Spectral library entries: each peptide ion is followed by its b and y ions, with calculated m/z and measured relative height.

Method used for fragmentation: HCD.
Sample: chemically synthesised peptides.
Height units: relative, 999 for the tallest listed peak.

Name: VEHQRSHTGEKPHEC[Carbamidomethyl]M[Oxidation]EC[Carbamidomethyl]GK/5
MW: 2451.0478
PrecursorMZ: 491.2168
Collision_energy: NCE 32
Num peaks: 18
147.11 234 y1
182.59 119 y3++
204.13 649 y2
229.12 347 b2
292.15 145 b7+++
364.16 999 y3
366.18 246 b3
437.72 450 b7++
493.20 515 y12+++
493.21 515 y4
508.59 300 b13+++
551.60 260 b14+++
582.22 379 y9++
604.94 770 b15+++
696.30 460 y17+++
696.97 436 b17+++
789.82 337 y13++
800.27 263 y6

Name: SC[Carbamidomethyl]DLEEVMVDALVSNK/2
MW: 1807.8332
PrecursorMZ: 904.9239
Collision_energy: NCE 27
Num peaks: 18
248.07 140 b2
261.16 71 y2
348.19 300 y3
363.10 509 b3
447.26 270 y4
476.18 150 b4
605.22 112 b5
631.38 93 y6
734.27 157 b6
746.40 480 y7
833.33 297 b7
845.47 383 y8
964.38 101 b8
976.51 999 y9
1075.58 561 y10
1204.62 526 y11
1333.67 510 y12
1561.78 140 y14

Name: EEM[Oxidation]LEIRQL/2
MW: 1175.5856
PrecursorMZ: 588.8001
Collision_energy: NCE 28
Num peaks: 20
132.10 41 y1
259.09 108 b2
260.16 44 y2
386.24 11 y6++
406.13 157 b3
416.26 705 y3
459.22 14 b7++
459.76 191 y7++
519.21 32 b4
523.25 11 b8++
524.28 19 y8++
529.35 901 y4
648.25 52 b5
658.39 999 y5
761.34 12 b6
771.47 692 y6
917.44 48 b7
918.51 249 y7
1045.50 22 b8
1047.55 11 y8

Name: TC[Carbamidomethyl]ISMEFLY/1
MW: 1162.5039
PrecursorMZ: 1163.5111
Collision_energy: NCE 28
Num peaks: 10
262.09 999 b2
295.17 112 y2
375.17 632 b3
442.23 83 y3
462.20 529 b4
571.28 51 y4
593.24 297 b5
722.28 933 b6
869.35 873 b7
982.44 347 b8

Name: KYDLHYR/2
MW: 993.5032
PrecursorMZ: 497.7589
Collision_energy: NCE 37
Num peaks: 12
175.12 468 y1
292.17 38 b2
294.67 36 y4++
338.18 202 y2
352.18 33 y5++
407.19 42 b3
433.71 41 y6++
475.24 307 y3
588.33 873 y4
657.34 22 b5
703.35 902 y5
866.42 999 y6

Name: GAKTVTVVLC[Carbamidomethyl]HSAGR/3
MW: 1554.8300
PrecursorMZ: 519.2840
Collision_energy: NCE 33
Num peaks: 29
129.07 81 b2
175.12 174 y1
232.14 56 y2
257.16 132 b3
264.14 229 y5++
303.18 175 y3
344.15 270 y6++
358.21 225 b4
378.73 22 b8++
390.21 597 y4
400.70 266 y7++
450.23 415 y8++
457.28 120 b5
499.76 191 y9++
527.27 744 y5
550.29 562 y10++
558.32 85 b6
599.82 359 y11++
650.35 473 y12++
657.39 300 b7
687.30 999 y6
714.39 74 y13++
756.46 176 b8
800.38 916 y7
869.55 33 b9
899.45 524 y8
998.52 177 y9
1099.57 225 y10
1198.64 22 y11

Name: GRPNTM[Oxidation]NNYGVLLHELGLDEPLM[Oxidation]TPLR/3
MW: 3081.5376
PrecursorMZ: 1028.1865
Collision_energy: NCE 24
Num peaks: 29
175.12 89 y1
385.26 57 y3
486.30 89 y4
561.24 62 b10++
610.78 95 b11++
667.32 150 b12++
723.86 108 b13++
750.39 83 y13++
792.39 396 b14++
818.92 391 y14++
843.48 314 y7
856.91 999 b15++
875.46 130 y15++
913.45 926 b16++
941.97 292 b17++
972.52 315 y8
998.51 452 b18++
1056.02 671 b19++
1087.55 370 y9
1120.54 492 b20++
1200.63 168 y10
1220.55 69 b11
1225.61 118 b22++
1257.65 576 y11
1299.13 127 b23++
1370.73 217 y12
1446.72 160 b13
1499.78 197 y13
1636.84 82 y14

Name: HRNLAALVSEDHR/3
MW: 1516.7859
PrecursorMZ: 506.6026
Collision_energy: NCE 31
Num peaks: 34
156.59 17 y2++
175.12 134 y1
204.61 18 b3++
214.11 5 y3++
261.15 107 b4++
278.63 11 y4++
294.17 34 b2
296.67 310 b5++
312.18 688 y2
322.14 141 y5++
332.19 736 b6++
371.68 125 y6++
388.73 600 b7++
408.21 15 b3
427.20 96 y3
428.22 54 y7++
438.26 128 b8++
463.74 15 y8++
481.78 36 b9++
521.29 41 b4
546.30 10 b10++
556.25 142 y4
592.33 147 b5
603.81 32 b11++
643.28 999 y5
663.37 694 b6
690.87 7 y12++
742.35 482 y6
776.45 553 b7
855.43 97 y7
875.52 48 b8
926.47 76 y8
997.51 10 y9
1206.62 12 b11

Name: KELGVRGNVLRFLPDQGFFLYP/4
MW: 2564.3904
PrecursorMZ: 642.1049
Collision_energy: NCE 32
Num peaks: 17
116.07 999 y1
279.13 222 y2
494.97 8 b13+++
565.66 27 b15+++
608.35 53 b16+++
627.35 402 b17+++
676.38 99 b18+++
725.40 61 b19+++
741.95 39 b13++
763.10 18 b20+++
817.45 11 b21+++
847.99 132 b15++
912.02 36 b16++
940.53 468 b17++
1014.06 412 b18++
1087.60 321 b19++
1144.14 113 b20++

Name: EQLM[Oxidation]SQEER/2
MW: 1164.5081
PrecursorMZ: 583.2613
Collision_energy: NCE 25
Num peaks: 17
175.12 110 y1
258.11 260 b2
304.16 175 y2
371.19 69 b3
398.17 100 y6++
433.20 286 y3
454.71 548 y7++
518.23 41 b4
518.74 38 y8++
561.26 198 y4
605.26 16 b5
648.29 999 y5
733.32 10 b6
795.33 525 y6
862.36 14 b7
908.41 434 y7
991.40 9 b8